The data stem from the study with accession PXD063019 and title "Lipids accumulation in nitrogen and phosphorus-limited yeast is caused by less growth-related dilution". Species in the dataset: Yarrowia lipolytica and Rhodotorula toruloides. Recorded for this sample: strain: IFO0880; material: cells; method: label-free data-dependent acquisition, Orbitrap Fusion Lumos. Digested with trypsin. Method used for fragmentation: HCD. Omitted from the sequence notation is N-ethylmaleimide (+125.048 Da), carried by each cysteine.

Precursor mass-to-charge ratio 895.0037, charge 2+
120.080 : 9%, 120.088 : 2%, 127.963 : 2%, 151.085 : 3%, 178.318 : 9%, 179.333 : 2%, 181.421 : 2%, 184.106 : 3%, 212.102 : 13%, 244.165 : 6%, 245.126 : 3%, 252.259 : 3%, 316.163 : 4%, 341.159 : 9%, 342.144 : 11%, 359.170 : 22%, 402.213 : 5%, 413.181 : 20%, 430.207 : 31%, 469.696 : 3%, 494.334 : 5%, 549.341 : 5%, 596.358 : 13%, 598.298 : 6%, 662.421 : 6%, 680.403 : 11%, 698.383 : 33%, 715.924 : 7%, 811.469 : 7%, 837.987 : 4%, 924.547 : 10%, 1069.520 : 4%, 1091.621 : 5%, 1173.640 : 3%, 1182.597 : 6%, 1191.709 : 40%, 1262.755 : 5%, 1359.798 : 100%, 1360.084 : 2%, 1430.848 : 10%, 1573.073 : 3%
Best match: NPFAPAPGIIIPQTQPK
Match confidence: 99%
Alternative assignments: none close
Elemental formula: C84H133N21O22
Theoretical neutral mass: 1787.9934 Da
Share of listed intensity explained: 89%
Bond coverage: 10 of 16
Precursor neutral mass: 1787.993 Da
Annotation: immonium F at 120.08, a2 at 184.11, b2 at 212.10, y2 at 244.17, int PF at 245.13, int PFA at 316.16, b3-H2O at 341.16, b3-NH3 at 342.14, b3 at 359.17, a4 at 402.21, b4-NH3 at 413.18, b4 at 430.21, int PGIII at 494.33, int PAPGII at 549.34, y11 2+ at 596.36, b6 at 598.30, y13 2+ at 680.40, y6 at 698.38, y14 2+ at 715.92, y7 at 811.47, y16 2+ at 837.99, y8 at 924.55, b11 at 1091.62, y11 at 1191.71, y12 at 1262.76, y13 at 1359.80, y14 at 1430.85